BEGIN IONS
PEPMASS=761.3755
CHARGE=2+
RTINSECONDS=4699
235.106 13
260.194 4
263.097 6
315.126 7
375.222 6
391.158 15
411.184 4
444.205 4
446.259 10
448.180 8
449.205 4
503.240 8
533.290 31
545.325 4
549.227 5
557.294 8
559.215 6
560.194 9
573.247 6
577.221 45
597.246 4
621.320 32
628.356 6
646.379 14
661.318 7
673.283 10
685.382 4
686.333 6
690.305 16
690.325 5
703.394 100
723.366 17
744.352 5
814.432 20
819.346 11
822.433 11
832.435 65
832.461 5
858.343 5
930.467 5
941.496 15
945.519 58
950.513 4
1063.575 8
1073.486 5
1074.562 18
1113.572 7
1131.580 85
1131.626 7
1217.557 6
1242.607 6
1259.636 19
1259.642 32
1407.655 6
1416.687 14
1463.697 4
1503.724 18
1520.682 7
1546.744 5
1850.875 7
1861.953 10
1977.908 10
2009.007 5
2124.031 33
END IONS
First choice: DFQGELEGLSADIK
Reliability: high
Elemental formula: C66H104N16O25
Matched intensity: 69%
Measured neutral mass: 1520.736 Da
Order not shown by the fragments: D1-F2, I13-K14
Matched peaks: 260.194 = y2, 375.222 = y3, 446.259 = y4, 533.290 = y5, 646.379 = y6, 703.394 = y7, 832.435 = y8, 945.519 = y9, 1074.562 = y10, 1131.580 = y11, 1259.642 = y12, 391.158 = b3, 448.180 = b4, 577.221 = b5, 690.305 = b6, 819.346 = b7, 628.356 = y6-H2O, 685.382 = y7-H2O, 814.432 = y8-H2O, 1113.572 = y11-H2O, 557.294 = y11-H2O++, 1242.607 = y12-NH3, 621.320 = y12-H2O++, 559.215 = b5-H2O, 560.194 = b5-NH3, 673.283 = b6-NH3, 235.106 = a2, 549.227 = a5, 315.126 = int. QGE

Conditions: Enzyme used for proteolysis: trypsin. Acquisition was done on timsTOF Pro.